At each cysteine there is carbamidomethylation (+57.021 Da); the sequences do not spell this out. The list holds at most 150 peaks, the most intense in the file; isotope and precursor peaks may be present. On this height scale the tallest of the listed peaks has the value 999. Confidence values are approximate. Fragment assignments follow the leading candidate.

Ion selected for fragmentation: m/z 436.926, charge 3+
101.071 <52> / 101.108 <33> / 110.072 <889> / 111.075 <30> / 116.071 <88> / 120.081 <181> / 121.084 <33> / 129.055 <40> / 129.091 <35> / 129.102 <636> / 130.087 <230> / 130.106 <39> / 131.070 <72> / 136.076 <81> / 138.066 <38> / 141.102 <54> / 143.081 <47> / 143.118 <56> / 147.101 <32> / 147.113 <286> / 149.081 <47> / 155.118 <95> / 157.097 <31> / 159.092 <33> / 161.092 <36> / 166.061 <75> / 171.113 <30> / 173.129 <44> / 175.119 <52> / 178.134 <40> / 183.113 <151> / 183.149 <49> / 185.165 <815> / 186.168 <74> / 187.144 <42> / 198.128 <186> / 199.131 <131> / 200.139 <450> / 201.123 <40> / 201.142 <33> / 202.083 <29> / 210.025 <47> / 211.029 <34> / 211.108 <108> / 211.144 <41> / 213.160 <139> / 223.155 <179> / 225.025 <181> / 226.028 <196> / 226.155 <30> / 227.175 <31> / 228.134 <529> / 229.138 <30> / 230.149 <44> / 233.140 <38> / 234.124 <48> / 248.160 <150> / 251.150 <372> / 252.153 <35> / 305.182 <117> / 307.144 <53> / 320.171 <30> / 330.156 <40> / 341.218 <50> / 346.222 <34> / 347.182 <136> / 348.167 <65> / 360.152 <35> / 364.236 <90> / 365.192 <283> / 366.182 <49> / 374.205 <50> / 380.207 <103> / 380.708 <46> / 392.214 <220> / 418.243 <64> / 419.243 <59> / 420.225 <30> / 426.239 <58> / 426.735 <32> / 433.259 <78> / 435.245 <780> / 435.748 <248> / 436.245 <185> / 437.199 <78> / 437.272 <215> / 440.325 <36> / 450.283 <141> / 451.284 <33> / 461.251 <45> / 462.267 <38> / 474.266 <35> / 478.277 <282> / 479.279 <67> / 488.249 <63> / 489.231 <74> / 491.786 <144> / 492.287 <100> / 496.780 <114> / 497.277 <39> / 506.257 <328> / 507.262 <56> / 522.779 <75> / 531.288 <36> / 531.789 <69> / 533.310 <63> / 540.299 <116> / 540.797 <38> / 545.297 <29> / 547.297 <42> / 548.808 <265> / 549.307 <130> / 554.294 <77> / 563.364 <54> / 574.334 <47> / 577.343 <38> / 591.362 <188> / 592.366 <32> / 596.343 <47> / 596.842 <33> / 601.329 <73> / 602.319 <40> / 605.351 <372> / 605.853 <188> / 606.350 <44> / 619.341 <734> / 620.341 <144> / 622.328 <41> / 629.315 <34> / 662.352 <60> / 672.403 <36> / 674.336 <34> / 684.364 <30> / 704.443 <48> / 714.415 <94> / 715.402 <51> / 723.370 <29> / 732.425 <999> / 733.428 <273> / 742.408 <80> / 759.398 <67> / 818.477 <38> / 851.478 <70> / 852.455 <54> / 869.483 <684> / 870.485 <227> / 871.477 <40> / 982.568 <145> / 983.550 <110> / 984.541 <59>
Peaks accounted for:
y1: 147.113
y2: 248.160
y3: 305.182
y4: 392.214
y5: 506.257
y6: 619.341
y7: 732.425
y8: 869.483
y8^2: 435.245
y9: 982.568
y9^2: 491.786
y10^2: 548.808
y11^2: 605.351
b2: 213.160
b5: 577.343
y1-H2O: 129.102
y1-NH3: 130.087
y2-H2O: 230.149
y2-NH3^2: 116.071
y4-H2O: 374.205
y5-H2O: 488.249
y5-NH3: 489.231
y6-H2O: 601.329
y6-NH3: 602.319
y7-H2O: 714.415
y7-NH3: 715.402
y8-H2O: 851.478
y8-NH3: 852.455
y8-H2O^2: 426.239
y8-NH3^2: 426.735
y10-NH3^2: 540.299
y11-H2O^2: 596.343
a2: 185.165
LN-CO internal: 200.139
NS internal: 202.083
LH-CO internal: 223.155
LL internal: 227.175
LN internal: 228.134
LH internal: 251.150
LNL internal: 341.218
NSGT internal: 360.152
LHL internal: 364.236
NLH internal: 365.192
LNLH internal: 478.277
imm. K: 101.108
imm. H: 110.072
imm. H isotope: 111.075
y1-H2O isotope: 130.106
a2 isotope: 186.168
LN-CO internal isotope: 201.142
LN internal isotope: 229.138
LH internal isotope: 252.153
y8^2 isotope: 435.748
LNLH internal isotope: 479.279
y9^2 isotope: 492.287
y5 isotope: 507.262
y10-NH3^2 isotope: 540.797
y10^2 isotope: 549.307
y11-H2O^2 isotope: 596.842
y11^2 isotope: 605.853
y11^2 2nd isotope: 606.350
y6 isotope: 620.341
y7 isotope: 733.428
y8 isotope: 870.485
Peptide call: VLNLHLLNSGTK [0.99]
Mods: none
Chemical formula: C58H101N17O17
Calculated mass: 1307.7561 Da
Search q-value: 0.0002
Protein's organism: Homo sapiens
Measured neutral mass: 1307.756 Da

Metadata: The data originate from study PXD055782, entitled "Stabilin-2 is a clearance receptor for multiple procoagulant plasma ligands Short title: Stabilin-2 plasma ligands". Sample from Homo sapiens. Sample conditions: material: cultured cells incubated with human plasma; treatment: human plasma and biotin (TurboID proximity labeling); extract: streptavidin pull-down of biotinylated proteins. Proteolysis: trypsin. Instrument: Q Exactive, HCD.